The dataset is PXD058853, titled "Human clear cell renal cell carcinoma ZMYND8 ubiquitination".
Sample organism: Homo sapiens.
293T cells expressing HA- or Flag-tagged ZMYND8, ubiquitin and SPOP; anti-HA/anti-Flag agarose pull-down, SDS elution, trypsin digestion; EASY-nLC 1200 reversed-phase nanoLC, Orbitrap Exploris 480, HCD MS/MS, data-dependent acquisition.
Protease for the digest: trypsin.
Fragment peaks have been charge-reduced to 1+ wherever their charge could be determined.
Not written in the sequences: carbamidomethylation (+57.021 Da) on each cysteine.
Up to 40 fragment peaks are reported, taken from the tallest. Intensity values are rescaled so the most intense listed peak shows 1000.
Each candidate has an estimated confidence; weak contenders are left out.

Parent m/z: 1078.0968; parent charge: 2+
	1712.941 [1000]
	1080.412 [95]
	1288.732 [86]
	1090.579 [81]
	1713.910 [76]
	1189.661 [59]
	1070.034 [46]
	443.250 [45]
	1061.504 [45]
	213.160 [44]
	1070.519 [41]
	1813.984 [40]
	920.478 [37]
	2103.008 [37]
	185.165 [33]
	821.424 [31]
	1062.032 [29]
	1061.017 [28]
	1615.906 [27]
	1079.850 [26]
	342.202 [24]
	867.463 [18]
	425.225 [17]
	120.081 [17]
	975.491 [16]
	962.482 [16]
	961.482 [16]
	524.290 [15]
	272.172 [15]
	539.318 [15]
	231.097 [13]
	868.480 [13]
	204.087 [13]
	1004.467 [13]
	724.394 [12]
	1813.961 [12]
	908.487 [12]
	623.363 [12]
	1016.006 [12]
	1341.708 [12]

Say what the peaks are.
- y(2), 272.172
- y(7), 821.424
- y(8), 920.478
- y(10), 1090.579
- y(11), 1189.661
- y(12), 1288.732
- y(15), 1615.906
- y(16), 1712.941
- y(17), 1813.984
- b(2), 213.160
- b(3), 342.202
- b(4), 443.250
- b(8), 867.463
- a(2), 185.165
- int. ET, 231.097
- int. PPMVV, 524.290
- int. PPMVVV, 623.363

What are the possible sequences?
IVETPPMVVVGIVGYVETPR
Posterior probability: 99%